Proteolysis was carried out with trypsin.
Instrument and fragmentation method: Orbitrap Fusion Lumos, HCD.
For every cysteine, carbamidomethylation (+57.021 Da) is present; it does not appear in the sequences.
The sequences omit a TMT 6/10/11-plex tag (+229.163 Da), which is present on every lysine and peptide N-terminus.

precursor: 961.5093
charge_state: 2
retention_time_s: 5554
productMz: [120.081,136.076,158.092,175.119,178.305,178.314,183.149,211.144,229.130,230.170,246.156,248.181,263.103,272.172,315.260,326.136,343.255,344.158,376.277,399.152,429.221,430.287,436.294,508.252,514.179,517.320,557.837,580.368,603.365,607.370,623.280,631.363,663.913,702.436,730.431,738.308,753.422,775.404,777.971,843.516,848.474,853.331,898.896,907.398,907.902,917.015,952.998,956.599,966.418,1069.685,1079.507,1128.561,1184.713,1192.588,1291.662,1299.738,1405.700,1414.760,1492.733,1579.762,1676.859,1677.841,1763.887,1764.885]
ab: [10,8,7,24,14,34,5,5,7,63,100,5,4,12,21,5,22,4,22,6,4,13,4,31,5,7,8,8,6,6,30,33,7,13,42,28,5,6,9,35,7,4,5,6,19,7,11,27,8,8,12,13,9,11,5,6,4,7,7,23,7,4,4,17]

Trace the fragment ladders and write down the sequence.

The neutral mass of the precursor (m/z 961.5093, 2+) is 1921.004 Da.

y ladder as read from the C-terminus, with water plus a proton (19.018) as the base:
y1 175.119: +156.101 = R
y2 246.156: +71.037 = A
y4 508.252: +262.096 = tentatively D + F, or M + M, order unknown
y5 623.280: +115.028 = D
y6 738.308: +115.028 = D
y7 853.331: +115.023 = D
y8 966.418: +113.087 = L/I
y9 1079.507: +113.089 = L/I
y10 1192.588: +113.081 = L/I
y11 1291.662: +99.074 = V
y12 1405.700: +114.038 = N
y13 1492.733: +87.033 = S
y14 1579.762: +87.029 = S
Delta (MH+ - last y): 342.25 = L/I with the terminal +229.16

b ions in order from the N-terminus, measured from a proton (1.007):
b1 343.255: +342.248 = L/I with the terminal +229.16
b2 430.287: +87.032 = S
b3 517.320: +87.033 = S
b4 631.363: +114.043 = N
b5 730.431: +99.068 = V
b6 843.516: +113.085 = L/I
b7 956.599: +113.083 = L/I
b8 1069.685: +113.086 = L/I
b9 1184.713: +115.028 = D
b10 1299.738: +115.025 = D
b11 1414.760: +115.022 = D
b13 1676.859: +262.099 = tentatively D + F, or M + M, order unknown
(MH+ - H2O) less the final b ion: 227.14 = tentatively A + R, or L/I + N, or Q + V, order unknown

That gives LSSNVLLLDDD<262.099>AR; these steps do not settle the rest. I and L are not distinguished.

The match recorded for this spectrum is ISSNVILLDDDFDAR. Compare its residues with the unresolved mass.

- FD: calculated 262.095, observed 262.099
The peptide's calculated mass is 1921.000 Da.

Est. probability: 99%
Marked peaks:
y2: 246.156
cleaved tag: 230.170
b5: 730.431
b6: 843.516
b4: 631.363
y4: 508.252
y5: 623.280
y6: 738.308
b7: 956.599
y1: 175.119
y14: 1579.762
b1: 343.255
a1: 315.260
a5: 702.436
b2: 430.287
y9: 1079.507
y10: 1192.588
prec-NH3++: 952.998
imm(F): 120.081
b9: 1184.713
b8: 1069.685
y8: 966.418
y2-NH3: 229.130
b11: 1414.760
y1-NH3: 158.092
b3: 517.320
b13: 1676.859
y13: 1492.733
b10: 1299.738
a4: 603.365
y11: 1291.662
DF internal: 263.103
y3-NH3: 344.158
y7: 853.331
y12: 1405.700